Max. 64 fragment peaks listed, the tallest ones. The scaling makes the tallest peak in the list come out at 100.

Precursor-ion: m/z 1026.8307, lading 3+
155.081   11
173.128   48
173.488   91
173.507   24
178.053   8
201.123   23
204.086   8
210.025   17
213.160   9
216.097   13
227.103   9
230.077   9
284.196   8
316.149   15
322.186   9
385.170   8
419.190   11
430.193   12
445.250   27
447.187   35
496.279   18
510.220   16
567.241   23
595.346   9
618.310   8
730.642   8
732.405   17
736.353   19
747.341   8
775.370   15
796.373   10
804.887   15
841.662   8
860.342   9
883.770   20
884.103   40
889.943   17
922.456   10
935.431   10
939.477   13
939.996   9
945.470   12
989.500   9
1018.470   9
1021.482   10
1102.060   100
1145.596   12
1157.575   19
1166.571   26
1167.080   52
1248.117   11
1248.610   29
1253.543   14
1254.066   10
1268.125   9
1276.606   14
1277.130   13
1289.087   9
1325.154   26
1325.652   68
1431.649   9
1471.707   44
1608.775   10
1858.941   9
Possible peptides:
1) SIDNPGYEPEVVAVHPGGDTVAVGGTDGNVR, 99%
Formula: C131H204N38O48
Precursor error: +0.4 ppm
Bonds covered: 15 of 30
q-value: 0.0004
From protein: WD repeat-containing protein 1 (Wdr1, O88342)
Position in protein: 440-470
Organism: Mus musculus
Observed mass: 3077.470 Da
What each peak is:
y4: 445.250
y8: 775.370
y10: 945.470
y12: 1145.596
y16: 1471.707
y16 2+: 736.353
y17: 1608.775
y17 2+: 804.887
y19 2+: 889.943
y20 2+: 939.477
y23 2+: 1102.060
y24 2+: 1166.571
y25 2+: 1248.117
y26 2+: 1276.606
y27 2+: 1325.154
b2: 201.123
b3: 316.149
b4: 430.193
b7: 747.341
y17-NH3 2+: 796.373
y24-H2O 2+: 1157.575
y26-NH3 2+: 1268.125
b5-NH3: 510.220
b6-NH3: 567.241
a2: 173.128
internal PG: 155.081
internal GGT: 216.097
internal EP: 227.103
internal DN: 230.077
internal PGYE: 447.187
internal PEVVA: 496.279
internal PEVVAV: 595.346
y24 2+ iso1: 1167.080
y25 2+ iso1: 1248.610
y27 2+ iso1: 1325.652

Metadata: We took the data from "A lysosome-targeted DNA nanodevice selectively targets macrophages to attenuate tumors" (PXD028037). Biological source: Mus musculus. The sample was digested using trypsin. For these measurements the instrument was Orbitrap Fusion Lumos and fragmentation was done by HCD.